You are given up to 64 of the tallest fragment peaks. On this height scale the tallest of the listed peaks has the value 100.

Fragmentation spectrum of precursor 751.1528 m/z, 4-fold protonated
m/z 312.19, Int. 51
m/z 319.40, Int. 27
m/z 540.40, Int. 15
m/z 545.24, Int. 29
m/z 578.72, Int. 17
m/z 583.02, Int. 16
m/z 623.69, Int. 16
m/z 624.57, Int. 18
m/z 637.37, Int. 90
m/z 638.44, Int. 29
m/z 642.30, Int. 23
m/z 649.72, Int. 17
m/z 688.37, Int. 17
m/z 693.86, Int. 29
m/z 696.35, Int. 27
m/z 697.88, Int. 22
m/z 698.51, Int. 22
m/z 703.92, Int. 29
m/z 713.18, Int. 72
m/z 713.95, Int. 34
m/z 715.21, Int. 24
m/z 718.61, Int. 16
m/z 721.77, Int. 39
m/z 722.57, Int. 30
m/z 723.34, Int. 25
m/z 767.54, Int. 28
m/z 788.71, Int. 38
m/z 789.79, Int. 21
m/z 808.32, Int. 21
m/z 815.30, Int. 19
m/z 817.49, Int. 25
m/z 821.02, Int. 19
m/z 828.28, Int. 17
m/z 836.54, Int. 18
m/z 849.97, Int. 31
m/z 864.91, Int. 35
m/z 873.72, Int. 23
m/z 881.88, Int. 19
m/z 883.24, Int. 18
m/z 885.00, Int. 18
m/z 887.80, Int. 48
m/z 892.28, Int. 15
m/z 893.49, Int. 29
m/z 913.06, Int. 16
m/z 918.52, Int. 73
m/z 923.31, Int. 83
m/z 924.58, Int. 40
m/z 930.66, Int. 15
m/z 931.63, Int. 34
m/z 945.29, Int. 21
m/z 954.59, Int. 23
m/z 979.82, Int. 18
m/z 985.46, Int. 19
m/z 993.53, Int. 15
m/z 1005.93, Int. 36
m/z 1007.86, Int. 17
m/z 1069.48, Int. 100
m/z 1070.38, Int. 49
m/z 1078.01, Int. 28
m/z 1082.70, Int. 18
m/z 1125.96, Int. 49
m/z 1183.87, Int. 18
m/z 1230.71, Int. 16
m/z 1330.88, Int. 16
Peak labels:
y2 +HR: 312.19
y4 +LD: 540.40
y5 +P: 637.37
y5^2+: 319.40
y8 +ELN: 993.53
y14^2+: 892.28
y21^3+: 849.97
y22^2+ +I: 1330.88
y22^3+: 887.80
y23^3+ +Q(deam): 930.66
b10: 1082.70
b12^2+ +HR: 688.37
b14^2+ +EE: 817.49
b16^2+ +LV: 923.31
b18^2+ +YE: 1069.48
b19^2+ +L: 1125.96
y5 13C: 638.44
Assignment: VLQ(deam)IEKEGAIHREELVYELNPLDHR (0.45); else VLQIEKEGAIHREELVYELNPLDHR at M+1 (0.35); else anything else (0.20)

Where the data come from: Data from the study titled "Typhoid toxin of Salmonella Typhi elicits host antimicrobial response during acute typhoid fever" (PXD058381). The sample was obtained from Homo sapiens. Recorded for this sample: material: blood plasma, immunodepleted of 14 abundant proteins. The protease here was trypsin. Note that the data were acquired on LTQ Orbitrap Elite with CID fragmentation. The fragment scans are low resolution (about ±0.5 m/z).